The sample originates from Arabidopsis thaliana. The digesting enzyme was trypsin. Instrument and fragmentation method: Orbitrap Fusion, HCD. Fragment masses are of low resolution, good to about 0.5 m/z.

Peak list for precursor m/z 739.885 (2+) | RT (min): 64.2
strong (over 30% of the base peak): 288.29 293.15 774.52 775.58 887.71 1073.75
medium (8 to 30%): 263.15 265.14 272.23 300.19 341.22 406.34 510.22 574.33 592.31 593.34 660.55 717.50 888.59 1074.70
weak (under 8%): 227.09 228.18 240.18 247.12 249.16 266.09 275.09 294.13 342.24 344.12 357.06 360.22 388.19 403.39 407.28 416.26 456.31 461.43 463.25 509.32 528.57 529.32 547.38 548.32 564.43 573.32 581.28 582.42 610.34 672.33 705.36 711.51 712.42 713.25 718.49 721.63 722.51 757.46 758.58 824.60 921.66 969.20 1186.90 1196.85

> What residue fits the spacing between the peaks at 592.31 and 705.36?
With a residue mass of 113.08, leucine or isoleucine (L/I) matches the gap of 113.05.

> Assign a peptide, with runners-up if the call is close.
EYIWIGGSGIDLR 99%

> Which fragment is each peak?
265.14: a2, 275.09: b2-H2O, 288.29: y2, 293.15: b2, 388.19: b3-H2O, 403.39: y3, 406.34: b3, 407.28: b3 isotope, 564.43: a4, 573.32: y5, 574.33: b4-H2O, 592.31: b4, 660.55: y6, 705.36: b5, 717.50: y7, 718.49: y7 isotope, 757.46: y8-NH3, 758.58: y8-NH3 isotope, 774.52: y8, 775.58: y8 isotope, 887.71: y9, 1073.75: y10, 1074.70: y10 isotope, 1186.90: y11

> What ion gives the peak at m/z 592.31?
That peak, m/z 592.31, is b4: the first 4 residues (EYIW), charge 1+.

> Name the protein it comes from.
Glutamine synthetase, chloroplastic/mitochondrial (GLN2, Q43127), residues 80 to 92 (other genes whose proteins hold it: 2).